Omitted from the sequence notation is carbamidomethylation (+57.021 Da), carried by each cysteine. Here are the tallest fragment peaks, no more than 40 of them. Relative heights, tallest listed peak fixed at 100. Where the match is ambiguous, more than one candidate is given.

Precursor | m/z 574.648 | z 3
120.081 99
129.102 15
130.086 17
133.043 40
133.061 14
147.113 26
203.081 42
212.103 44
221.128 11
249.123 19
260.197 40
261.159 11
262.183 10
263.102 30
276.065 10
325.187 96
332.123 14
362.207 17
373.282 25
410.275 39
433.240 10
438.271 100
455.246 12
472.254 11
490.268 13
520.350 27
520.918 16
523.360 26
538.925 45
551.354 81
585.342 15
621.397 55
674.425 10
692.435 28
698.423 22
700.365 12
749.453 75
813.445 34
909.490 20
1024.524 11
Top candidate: IPNLIFDCGATFLLK - 0.99
Molecular formula: C81H128N18O21S
Theoretical neutral mass: 1720.9222 Da
Share of listed intensity explained: 85%
Bonds covered: 12 of 14
Neutral mass: 1720.922 Da
Order not fixed by the main ion series: I1-N3
Peaks accounted for: 120.081: immonium F, 129.102: y1-H2O, 130.086: y1-NH3, 133.043: immonium C(cam), 147.113: y1, 212.103: internal PN, 221.128: internal TF-CO, 249.123: internal TF, 260.197: y2, 261.159: internal IF, 263.102: internal FD, 276.065: internal DC, 325.187: b3, 362.207: internal TFL, 373.282: y3, 410.275: a4, 438.271: b4, 455.246: y8 2+, 520.350: y4, 523.360: a5, 551.354: b5, 585.342: internal PNLIF, 621.397: y5, 674.425: y6-H2O, 692.435: y6, 698.423: b6, 700.365: internal PNLIFD, 749.453: y7, 813.445: b7, 909.490: y8

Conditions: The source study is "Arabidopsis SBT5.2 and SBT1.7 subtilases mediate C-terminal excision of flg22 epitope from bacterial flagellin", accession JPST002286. Recorded for this sample: organism: Arabidopsis thaliana; strain: Columbia; material: native 2D gel piece of submerged culture medium; genotype: wild type; medium: B5 liquid medium with 1% sucrose; extract: in-gel Lys-C/trypsin digest; in-gel activity: highest active spot. Protein digestion was performed with trypsin. Fragmentation by HCD; spectra measured on Q Exactive.